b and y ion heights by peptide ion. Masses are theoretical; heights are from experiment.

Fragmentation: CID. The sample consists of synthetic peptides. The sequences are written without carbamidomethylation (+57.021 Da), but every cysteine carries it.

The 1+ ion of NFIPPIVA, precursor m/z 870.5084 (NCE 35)
399.260 Th / 2 (y4)
496.313 Th / 100 (y5)
609.397 Th / 8 (y6)
682.392 Th / 5 (b6)
781.461 Th / 25 (b7)

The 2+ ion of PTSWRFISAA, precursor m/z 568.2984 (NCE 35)
161.092 Th / 1 (y2)
199.108 Th / 12 (b2)
248.124 Th / 20 (y3)
286.140 Th / 4 (b3)
314.664 Th / 3 (b5++)
332.692 Th / 22 (y6++)
361.208 Th / 6 (y4)
388.198 Th / 13 (b6++)
425.732 Th / 5 (y7++)
444.740 Th / 36 (b7++)
469.248 Th / 25 (y8++)
472.219 Th / 8 (b4)
488.256 Th / 58 (b8++)
508.277 Th / 9 (y5)
519.772 Th / 11 (y9++)
523.775 Th / 83 (b9++)
628.320 Th / 14 (b5)
664.378 Th / 16 (y6)
775.389 Th / 22 (b6)
850.457 Th / 20 (y7)
888.473 Th / 100 (b7)
937.489 Th / 97 (y8)
975.505 Th / 18 (b8)
1038.537 Th / 22 (y9)
1046.542 Th / 4 (b9)

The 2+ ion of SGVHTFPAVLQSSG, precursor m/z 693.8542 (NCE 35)
250.103 Th / 6 (y3)
378.162 Th / 13 (y4)
381.188 Th / 2 (b4)
448.735 Th / 6 (b9++)
482.236 Th / 3 (b5)
491.246 Th / 43 (y5)
505.277 Th / 23 (b10++)
569.306 Th / 46 (b11++)
572.293 Th / 1 (y11++)
590.314 Th / 15 (y6)
612.822 Th / 81 (b12++)
621.828 Th / 2 (y12++)
629.304 Th / 34 (b6)
656.338 Th / 38 (b13++)
661.352 Th / 3 (y7)
726.357 Th / 2 (b7)
758.404 Th / 29 (y8)
797.394 Th / 13 (b8)
896.462 Th / 100 (b9)
905.473 Th / 3 (y9)
1006.520 Th / 2 (y10)
1009.547 Th / 54 (b10)
1137.605 Th / 39 (b11)
1143.579 Th / 1 (y11)

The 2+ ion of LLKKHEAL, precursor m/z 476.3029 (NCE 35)
203.139 Th / 5 (y2)
227.175 Th / 13 (b2)
242.186 Th / 2 (b4++)
332.182 Th / 2 (y3)
355.270 Th / 6 (b3)
363.219 Th / 36 (y6++)
375.237 Th / 13 (b6++)
410.756 Th / 100 (b7++)
419.761 Th / 55 (y7++)
469.241 Th / 22 (y4)
483.365 Th / 4 (b4)
597.336 Th / 21 (y5)
620.424 Th / 2 (b5)
725.430 Th / 53 (y6)
749.467 Th / 9 (b6)
820.504 Th / 2 (b7)
838.515 Th / 4 (y7)

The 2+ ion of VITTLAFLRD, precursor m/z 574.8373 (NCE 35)
213.160 Th / 4 (b2)
290.146 Th / 7 (y2)
314.207 Th / 2 (b3)
403.230 Th / 6 (y3)
415.255 Th / 2 (b4)
468.761 Th / 3 (y8++)
508.319 Th / 100 (b9++)
525.303 Th / 1 (y9++)
528.339 Th / 14 (b5)
550.298 Th / 18 (y4)
599.376 Th / 7 (b6)
621.336 Th / 32 (y5)
734.420 Th / 5 (y6)
746.445 Th / 3 (b7)
835.467 Th / 5 (y7)
859.529 Th / 4 (b8)
936.515 Th / 20 (y8)
1015.630 Th / 1 (b9)

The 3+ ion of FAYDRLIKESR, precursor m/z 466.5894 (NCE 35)
175.119 Th / 2 (y1)
219.113 Th / 11 (b2)
260.148 Th / 2 (y4++)
262.151 Th / 14 (y2)
316.690 Th / 1 (y5++)
373.232 Th / 1 (y6++)
383.698 Th / 1 (b6++)
391.194 Th / 8 (y3)
451.283 Th / 22 (y7++)
497.203 Th / 4 (b4)
508.796 Th / 12 (y8++)
519.289 Th / 12 (y4)
568.809 Th / 10 (b9++)
590.328 Th / 100 (y9++)
625.846 Th / 38 (y10++)
632.373 Th / 2 (y5)
766.388 Th / 3 (b6)
879.472 Th / 3 (b7)

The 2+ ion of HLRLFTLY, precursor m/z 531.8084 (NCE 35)
182.081 Th / 9 (y1)
251.150 Th / 7 (b2)
295.165 Th / 6 (y2)
334.206 Th / 2 (b5++)
384.729 Th / 22 (b6++)
396.213 Th / 2 (y3)
407.251 Th / 2 (b3)
441.271 Th / 100 (b7++)
520.335 Th / 4 (b4)
656.365 Th / 1 (y5)
667.404 Th / 8 (b5)
768.452 Th / 11 (b6)
812.466 Th / 13 (y6)
881.536 Th / 22 (b7)
925.551 Th / 8 (y7)

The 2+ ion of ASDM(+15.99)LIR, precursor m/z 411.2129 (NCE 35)
159.076 Th / 23 (b2)
175.119 Th / 60 (y1)
274.103 Th / 6 (b3)
288.203 Th / 49 (y2)
332.178 Th / 49 (y5++)
375.694 Th / 66 (y6++)
401.287 Th / 49 (y3)
421.139 Th / 6 (b4)
534.223 Th / 26 (b5)
548.323 Th / 29 (y4)
647.307 Th / 46 (b6)
663.349 Th / 100 (y5)
750.381 Th / 11 (y6)

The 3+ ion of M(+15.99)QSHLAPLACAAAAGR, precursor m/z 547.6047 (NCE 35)
175.119 Th / 2 (y1)
232.140 Th / 17 (y2)
258.648 Th / 2 (y6++)
276.101 Th / 1 (b2)
303.178 Th / 35 (y3)
338.663 Th / 28 (y7++)
342.660 Th / 3 (b6++)
374.215 Th / 75 (y4)
391.187 Th / 4 (b7++)
445.252 Th / 79 (y5)
447.729 Th / 26 (b8++)
479.250 Th / 52 (y10++)
483.247 Th / 60 (b9++)
500.192 Th / 3 (b4)
514.769 Th / 4 (y11++)
516.289 Th / 53 (y6)
563.263 Th / 52 (b10++)
571.311 Th / 3 (y12++)
598.781 Th / 100 (b11++)
613.276 Th / 4 (b5)
634.300 Th / 92 (b12++)
669.818 Th / 45 (b13++)
676.320 Th / 40 (y7)
683.356 Th / 1 (y14++)
684.313 Th / 37 (b6)
705.337 Th / 37 (b14++)
733.848 Th / 6 (b15++)
747.357 Th / 16 (y8)
894.450 Th / 10 (b8)
957.493 Th / 4 (y10)
965.487 Th / 19 (b9)
1125.518 Th / 1 (b10)

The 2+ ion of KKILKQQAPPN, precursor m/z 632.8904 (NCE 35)
230.114 Th / 7 (y2)
257.197 Th / 5 (b2)
327.166 Th / 59 (y3)
370.281 Th / 3 (b3)
398.203 Th / 3 (y4)
469.811 Th / 4 (b8++)
483.365 Th / 5 (b4)
518.337 Th / 13 (b9++)
526.262 Th / 6 (y5)
566.864 Th / 27 (b10++)
568.843 Th / 27 (y10++)
611.460 Th / 35 (b5)
782.416 Th / 15 (y7)
867.577 Th / 5 (b7)
895.500 Th / 16 (y8)
938.615 Th / 100 (b8)
1008.584 Th / 18 (y9)
1035.667 Th / 7 (b9)
1136.679 Th / 4 (y10)

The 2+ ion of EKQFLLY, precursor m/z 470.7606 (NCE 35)
182.081 Th / 100 (y1)
295.165 Th / 28 (y2)
380.224 Th / 13 (b6++)
386.203 Th / 2 (b3)
408.249 Th / 7 (y3)
555.318 Th / 5 (y4)
646.356 Th / 7 (b5)
683.376 Th / 5 (y5)
759.440 Th / 73 (b6)